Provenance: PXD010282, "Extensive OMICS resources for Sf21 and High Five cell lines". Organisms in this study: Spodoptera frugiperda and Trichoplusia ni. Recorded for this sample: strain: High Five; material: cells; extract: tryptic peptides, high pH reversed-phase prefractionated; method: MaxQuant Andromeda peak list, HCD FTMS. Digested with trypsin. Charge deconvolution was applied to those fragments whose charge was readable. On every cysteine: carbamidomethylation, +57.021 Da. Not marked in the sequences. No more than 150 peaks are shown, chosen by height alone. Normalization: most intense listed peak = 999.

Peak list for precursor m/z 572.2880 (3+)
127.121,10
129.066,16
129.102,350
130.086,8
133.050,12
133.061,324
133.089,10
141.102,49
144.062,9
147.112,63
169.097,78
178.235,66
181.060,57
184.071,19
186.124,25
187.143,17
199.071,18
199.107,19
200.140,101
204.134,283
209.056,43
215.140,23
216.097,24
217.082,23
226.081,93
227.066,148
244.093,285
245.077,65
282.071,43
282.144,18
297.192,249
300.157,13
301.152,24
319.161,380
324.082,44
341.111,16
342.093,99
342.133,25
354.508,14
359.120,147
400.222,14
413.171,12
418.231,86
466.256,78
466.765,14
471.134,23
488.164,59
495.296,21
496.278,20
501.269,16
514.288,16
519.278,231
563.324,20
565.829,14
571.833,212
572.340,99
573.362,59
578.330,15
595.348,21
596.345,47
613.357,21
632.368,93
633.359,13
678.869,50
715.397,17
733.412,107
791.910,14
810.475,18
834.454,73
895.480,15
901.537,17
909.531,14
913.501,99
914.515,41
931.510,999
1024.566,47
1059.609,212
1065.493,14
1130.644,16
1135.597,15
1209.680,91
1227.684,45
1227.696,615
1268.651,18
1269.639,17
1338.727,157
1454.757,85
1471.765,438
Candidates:
1. DQDEPAKPTTLTVN[Deamidated]GK (secure, 99%)
Modified residues: deamidation on N14
Formula: C72H119N19O29
Mass error: +0.0 ppm
Explained intensity: 81%
Cleavages seen: 14 of 15
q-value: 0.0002
Source protein: Constitutive coactivator of PPAR-gamma-like protein 1 isoform X1 (LOC113502610, A0A7E5WH63)
Residues: 853-868
Observed mass: 1713.842 Da
Annotation: 147.11 is y1; 204.13 is y2; 319.16 is y3; 418.23 is y4; 519.28 is y5; 632.37 is y6; 733.41 is y7; 834.45 is y8; 931.51 is y9; 466.26 is y9^2; 1059.61 is y10; 1130.64 is y11; 565.83 is y11^2; 1227.70 is y12; 678.87 is y13^2; 1471.77 is y14; 244.09 is b2; 359.12 is b3; 488.16 is b4; 129.10 is y1-H2O; 130.09 is y1-NH3; 186.12 is y2-H2O; 301.15 is y3-H2O; 400.22 is y4-H2O; 501.27 is y5-H2O; 715.40 is y7-H2O; 913.50 is y9-H2O; 1209.68 is y12-H2O; 1338.73 is y13-H2O; 791.91 is y15-NH3^2; 226.08 is b2-H2O; 227.07 is b2-NH3; 341.11 is b3-H2O; 342.09 is b3-NH3; 471.13 is b4-NH3; 1065.49 is b10-H2O; 216.10 is a2; 141.10 is internal PA-CO; 169.10 is internal PA; 187.14 is internal TL-CO; 199.11 is internal PT; 200.14 is internal AK; 215.14 is internal TL; 217.08 is internal DE-CO; 245.08 is internal DE; 282.14 is internal PTT-H2O; 297.19 is internal PAK; 300.16 is internal PTT; 342.13 is internal DEP; 413.17 is internal DEPA; 495.30 is internal PAKPT; 514.29 is internal PTTLT; 596.35 is internal PAKPTT; 613.36 is internal PTTLTV